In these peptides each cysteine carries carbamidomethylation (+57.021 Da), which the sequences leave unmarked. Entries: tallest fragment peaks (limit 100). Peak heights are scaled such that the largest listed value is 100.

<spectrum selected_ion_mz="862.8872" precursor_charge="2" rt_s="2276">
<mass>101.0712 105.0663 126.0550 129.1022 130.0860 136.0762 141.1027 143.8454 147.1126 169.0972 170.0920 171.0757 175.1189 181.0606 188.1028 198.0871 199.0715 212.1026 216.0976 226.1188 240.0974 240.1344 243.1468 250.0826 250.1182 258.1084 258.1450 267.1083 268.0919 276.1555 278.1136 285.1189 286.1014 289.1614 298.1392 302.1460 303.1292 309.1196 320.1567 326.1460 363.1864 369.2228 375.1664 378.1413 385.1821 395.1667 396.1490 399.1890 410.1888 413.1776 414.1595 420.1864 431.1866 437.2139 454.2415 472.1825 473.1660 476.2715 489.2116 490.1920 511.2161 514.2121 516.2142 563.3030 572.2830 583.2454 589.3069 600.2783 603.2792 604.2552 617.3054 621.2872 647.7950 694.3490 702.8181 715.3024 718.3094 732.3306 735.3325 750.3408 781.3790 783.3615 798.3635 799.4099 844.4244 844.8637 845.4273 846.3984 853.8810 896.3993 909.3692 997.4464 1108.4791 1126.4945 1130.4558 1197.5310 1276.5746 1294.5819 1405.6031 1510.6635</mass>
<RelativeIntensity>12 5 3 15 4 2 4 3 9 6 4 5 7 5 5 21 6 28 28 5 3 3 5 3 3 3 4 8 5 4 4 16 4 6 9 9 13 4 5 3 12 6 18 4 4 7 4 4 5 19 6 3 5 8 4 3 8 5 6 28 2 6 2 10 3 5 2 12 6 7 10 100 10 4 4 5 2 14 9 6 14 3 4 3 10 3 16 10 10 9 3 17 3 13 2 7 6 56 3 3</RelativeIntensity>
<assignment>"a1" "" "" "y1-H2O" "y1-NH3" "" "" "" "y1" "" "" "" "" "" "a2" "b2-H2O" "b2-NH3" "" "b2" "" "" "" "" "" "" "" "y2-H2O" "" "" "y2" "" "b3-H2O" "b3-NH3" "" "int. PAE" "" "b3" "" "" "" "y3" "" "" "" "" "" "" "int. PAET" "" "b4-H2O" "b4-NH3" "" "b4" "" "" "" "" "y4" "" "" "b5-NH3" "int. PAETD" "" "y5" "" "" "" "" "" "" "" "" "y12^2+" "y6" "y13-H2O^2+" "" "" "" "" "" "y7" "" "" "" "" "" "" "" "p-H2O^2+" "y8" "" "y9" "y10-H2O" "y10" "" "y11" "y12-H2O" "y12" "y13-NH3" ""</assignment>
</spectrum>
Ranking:
#1 QSSQPAETDSMSLSEK - 0.99
Mods: none; Theoretical neutral mass: 1723.7571 Da; Mass error: +1.6 ppm; Cleavages seen: 14 of 15; Protein: Zinc finger C3HC-type protein 1 (ZC3HC1, Q86WB0); Residues whose order the peaks leave open: Q1-S2

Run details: The sample is from Homo sapiens. Sample details: strain: VCaP; material: prostate cancer cell line. Cleavage enzyme: trypsin. The fragmentation method was HCD, and the measurements were made on Q Exactive Plus.